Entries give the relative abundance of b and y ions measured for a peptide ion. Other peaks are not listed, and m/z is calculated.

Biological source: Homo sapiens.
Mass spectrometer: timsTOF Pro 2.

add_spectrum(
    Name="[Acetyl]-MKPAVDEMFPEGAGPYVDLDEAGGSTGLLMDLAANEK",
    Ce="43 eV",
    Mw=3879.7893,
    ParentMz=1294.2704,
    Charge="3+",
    data={390.198: (84, "y3"), 461.235: (80, "y4"), 532.273: (57, "y5"), 569.312: (38, "b5"), 723.326: (63, "b13^2"), 738.872: (85, "y15^2"), 760.384: (76, "y7"), 774.390: (92, "y16^2"), 891.424: (52, "y8"), 944.422: (40, "b8"), 1004.508: (54, "y9"), 1091.490: (75, "b9"), 1174.614: (49, "y11"), 1203.037: (45, "b22^2"), 1218.584: (40, "y24^2"), 1275.661: (30, "y12"), 1282.613: (100, "y26^2"), 1303.575: (95, "b25^2"), 1317.585: (8, "b11"), 1362.693: (55, "y13"), 1395.661: (58, "y28^2"), 1445.644: (52, "b13"), 1476.736: (41, "y15")}
)

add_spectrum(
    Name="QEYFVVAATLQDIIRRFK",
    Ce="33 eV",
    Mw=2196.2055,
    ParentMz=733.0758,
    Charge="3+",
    data={258.108: (34, "b2"), 421.172: (28, "b3"), 474.293: (33, "y7^2"), 568.240: (23, "b4"), 645.388: (20, "y10^2"), 667.309: (3, "b5"), 680.907: (30, "y11^2"), 716.425: (60, "y12^2"), 765.959: (100, "y13^2"), 766.377: (28, "b6"), 815.494: (49, "y14^2"), 889.028: (33, "y15^2"), 947.578: (34, "y7"), 970.559: (48, "y16^2"), 1026.057: (3, "b17^2"), 1035.081: (29, "y17^2"), 1431.843: (27, "y12")}
)

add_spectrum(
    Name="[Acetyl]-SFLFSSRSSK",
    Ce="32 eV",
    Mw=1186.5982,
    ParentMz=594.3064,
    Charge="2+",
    data={277.118: (16, "b2"), 321.177: (16, "y3"), 390.202: (48, "b3"), 477.278: (4, "y4"), 537.271: (13, "b4"), 564.310: (12, "y5"), 624.303: (7, "b5"), 651.342: (77, "y6"), 798.410: (100, "y7"), 867.436: (5, "b7"), 911.495: (20, "y8"), 954.468: (13, "b8"), 1041.500: (14, "b9"), 1058.563: (27, "y9")}
)

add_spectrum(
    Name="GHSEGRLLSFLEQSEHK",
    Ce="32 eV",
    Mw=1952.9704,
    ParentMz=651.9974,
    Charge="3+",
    data={282.120: (46, "b3"), 284.172: (45, "y2"), 425.730: (58, "b8^2"), 435.719: (61, "y7^2"), 469.246: (34, "b9^2"), 500.246: (82, "y4"), 509.254: (60, "y8^2"), 542.780: (71, "b10^2"), 599.322: (100, "b11^2"), 628.305: (41, "y5"), 663.844: (67, "b12^2"), 727.873: (24, "b13^2"), 757.348: (24, "y6"), 771.389: (54, "b14^2"), 772.415: (40, "y13^2"), 835.910: (56, "b15^2"), 836.936: (73, "y14^2"), 850.453: (40, "b8"), 870.432: (37, "y7"), 880.452: (60, "y15^2"), 904.440: (52, "b16^2"), 937.485: (39, "b9"), 1017.500: (35, "y8"), 1104.532: (42, "y9"), 1197.637: (23, "b11"), 1326.680: (21, "b12")}
)

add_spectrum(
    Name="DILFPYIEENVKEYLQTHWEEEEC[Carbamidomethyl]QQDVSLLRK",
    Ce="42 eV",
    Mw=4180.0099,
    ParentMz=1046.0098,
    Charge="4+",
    data={229.118: (38, "b2"), 342.202: (100, "b3"), 489.271: (30, "b4"), 616.414: (18, "y5"), 877.438: (16, "b14^2"), 958.568: (14, "y8"), 991.513: (27, "b8"), 1043.487: (13, "y16^2"), 1048.533: (26, "b17^2"), 1094.010: (32, "y17^2"), 1246.657: (35, "y10")}
)

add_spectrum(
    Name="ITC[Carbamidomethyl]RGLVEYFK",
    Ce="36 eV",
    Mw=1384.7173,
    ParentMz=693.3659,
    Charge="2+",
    data={457.245: (88, "y3"), 586.287: (89, "y4"), 685.356: (100, "y5"), 701.376: (100, "b6"), 800.445: (92, "b7"), 929.487: (83, "b8"), 1092.551: (65, "b9"), 1239.619: (93, "b10")}
)

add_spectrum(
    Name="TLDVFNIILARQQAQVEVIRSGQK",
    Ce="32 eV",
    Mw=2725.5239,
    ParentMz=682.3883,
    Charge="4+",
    data={330.166: (86, "b3"), 575.326: (80, "y5"), 735.905: (75, "y13^2"), 813.955: (65, "y14^2"), 849.474: (82, "y15^2"), 916.514: (100, "b8"), 962.558: (69, "y17^2"), 1076.121: (46, "y19^2")}
)

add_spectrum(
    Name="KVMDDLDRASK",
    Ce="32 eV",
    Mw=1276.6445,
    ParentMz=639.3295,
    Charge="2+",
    data={359.211: (67, "b3"), 461.283: (100, "y4"), 474.238: (91, "b4"), 576.310: (49, "y5"), 589.265: (89, "b5"), 689.394: (52, "y6"), 804.421: (56, "y7"), 817.376: (55, "b7"), 919.448: (44, "y8"), 973.477: (36, "b8"), 1050.488: (19, "y9"), 1149.557: (62, "y10")}
)

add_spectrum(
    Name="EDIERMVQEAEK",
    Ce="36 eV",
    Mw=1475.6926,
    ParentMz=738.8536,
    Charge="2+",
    data={276.155: (41, "y2"), 347.193: (75, "y3"), 358.161: (56, "b3"), 476.235: (55, "y4"), 604.294: (54, "y5"), 643.305: (100, "b5"), 703.362: (30, "y6"), 774.345: (51, "b6"), 834.403: (41, "y7"), 873.413: (56, "b7"), 990.504: (53, "y8"), 1001.472: (80, "b8"), 1130.515: (75, "b9"), 1201.552: (72, "b10"), 1330.594: (34, "b11")}
)

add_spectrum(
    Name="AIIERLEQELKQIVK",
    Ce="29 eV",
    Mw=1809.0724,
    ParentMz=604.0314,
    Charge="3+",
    data={308.213: (100, "y5^2"), 364.755: (58, "y6^2"), 477.274: (75, "b8^2"), 487.324: (76, "y4"), 493.306: (15, "y8^2"), 598.338: (78, "b10^2"), 615.419: (24, "y5"), 692.420: (75, "y11^2"), 696.440: (35, "b6"), 726.414: (68, "b12^2"), 756.941: (77, "y12^2"), 782.956: (53, "b13^2"), 813.483: (76, "y13^2"), 825.483: (41, "b7"), 953.541: (35, "b8"), 985.604: (46, "y8"), 1082.584: (44, "b9"), 1195.668: (55, "b10"), 1227.731: (5, "y10"), 1323.763: (23, "b11")}
)

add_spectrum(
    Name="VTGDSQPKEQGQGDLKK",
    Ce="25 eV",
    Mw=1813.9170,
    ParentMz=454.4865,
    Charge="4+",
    data={275.208: (61, "y2"), 344.703: (100, "y6^2"), 388.292: (31, "y3"), 503.319: (73, "y4"), 560.340: (64, "y5"), 565.812: (79, "y10^2"), 614.338: (72, "y11^2"), 688.399: (34, "y6"), 721.884: (71, "y13^2"), 745.420: (73, "y7"), 779.397: (62, "y14^2"), 807.908: (49, "y15^2"), 873.479: (57, "y8"), 1002.521: (71, "y9")}
)